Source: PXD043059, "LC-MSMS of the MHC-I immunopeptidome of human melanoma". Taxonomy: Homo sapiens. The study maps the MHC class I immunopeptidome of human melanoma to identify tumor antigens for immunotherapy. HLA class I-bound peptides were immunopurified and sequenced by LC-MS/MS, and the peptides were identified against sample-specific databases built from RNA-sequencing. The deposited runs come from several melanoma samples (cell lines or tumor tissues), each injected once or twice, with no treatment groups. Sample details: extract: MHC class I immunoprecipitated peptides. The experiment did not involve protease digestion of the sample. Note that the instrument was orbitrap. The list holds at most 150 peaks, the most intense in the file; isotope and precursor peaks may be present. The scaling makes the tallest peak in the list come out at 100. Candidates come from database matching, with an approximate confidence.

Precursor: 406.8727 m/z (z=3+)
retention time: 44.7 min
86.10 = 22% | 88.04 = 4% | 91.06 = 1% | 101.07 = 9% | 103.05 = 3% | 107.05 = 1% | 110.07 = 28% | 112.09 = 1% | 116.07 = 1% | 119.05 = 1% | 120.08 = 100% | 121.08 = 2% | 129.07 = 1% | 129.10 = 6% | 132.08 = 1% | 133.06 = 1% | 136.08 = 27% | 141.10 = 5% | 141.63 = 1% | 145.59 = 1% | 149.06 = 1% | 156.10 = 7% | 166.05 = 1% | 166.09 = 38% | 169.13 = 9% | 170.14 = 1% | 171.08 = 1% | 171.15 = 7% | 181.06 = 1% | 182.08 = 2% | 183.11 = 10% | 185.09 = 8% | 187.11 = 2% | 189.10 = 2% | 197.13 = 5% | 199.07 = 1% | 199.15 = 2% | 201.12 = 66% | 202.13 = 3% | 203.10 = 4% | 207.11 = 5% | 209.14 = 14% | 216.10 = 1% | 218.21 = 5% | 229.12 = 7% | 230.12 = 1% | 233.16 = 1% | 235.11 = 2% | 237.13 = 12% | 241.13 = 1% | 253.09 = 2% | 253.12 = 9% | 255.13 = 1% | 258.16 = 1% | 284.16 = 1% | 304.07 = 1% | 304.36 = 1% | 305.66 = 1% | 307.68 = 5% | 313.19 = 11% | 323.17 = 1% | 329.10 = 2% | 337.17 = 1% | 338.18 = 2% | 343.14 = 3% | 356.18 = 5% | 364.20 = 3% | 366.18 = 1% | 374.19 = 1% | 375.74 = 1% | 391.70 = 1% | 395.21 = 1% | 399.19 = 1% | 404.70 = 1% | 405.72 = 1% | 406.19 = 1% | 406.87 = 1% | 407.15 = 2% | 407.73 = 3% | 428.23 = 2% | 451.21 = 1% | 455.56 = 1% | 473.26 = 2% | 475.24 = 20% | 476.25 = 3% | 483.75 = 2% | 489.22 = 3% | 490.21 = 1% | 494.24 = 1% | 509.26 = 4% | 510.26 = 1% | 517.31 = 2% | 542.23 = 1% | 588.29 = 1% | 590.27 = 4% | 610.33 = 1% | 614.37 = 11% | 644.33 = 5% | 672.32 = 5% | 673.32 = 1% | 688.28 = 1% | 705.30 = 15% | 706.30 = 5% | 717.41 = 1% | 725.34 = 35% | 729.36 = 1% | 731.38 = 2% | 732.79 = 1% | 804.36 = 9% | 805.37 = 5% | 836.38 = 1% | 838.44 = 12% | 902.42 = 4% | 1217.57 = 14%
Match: HVHVHDLQSF (0.99)
Modifications: none | Monoisotopic mass: 1217.5942 Da | Precursor mass error: +1.7 ppm | Matched intensity: 60% | Bonds covered: 8 of 9 | Precursor neutral mass: 1217.596 Da
Interpreted peaks:
- 120.08: imm. F
- 201.12: internal DL-CO
- 166.09: y1
- 725.34: b6
- 110.07: imm. H
- 86.10: imm. L/I
- 475.24: b8-NH3(2+)
- 209.14: a2
- 237.13: b2
- 838.44: b7
- 253.12: y2
- 101.07: imm. Q
- 229.12: internal DL
- 356.18: b3-H2O
- 88.04: imm. D
- 489.22: internal HVHD
- 202.13: internal DL-CO 13C
- 253.09: internal HD
- 473.26: b4
- 121.08: imm. F 13C
- 483.75: b8(2+)
- 235.11: y2-H2O
- 494.24: internal HDLQ
- 406.87: precursor(3+)
- 374.19: b3
- 610.33: b5
- 305.66: b5(2+)
- 216.10: internal QS
- 230.12: internal DL 13C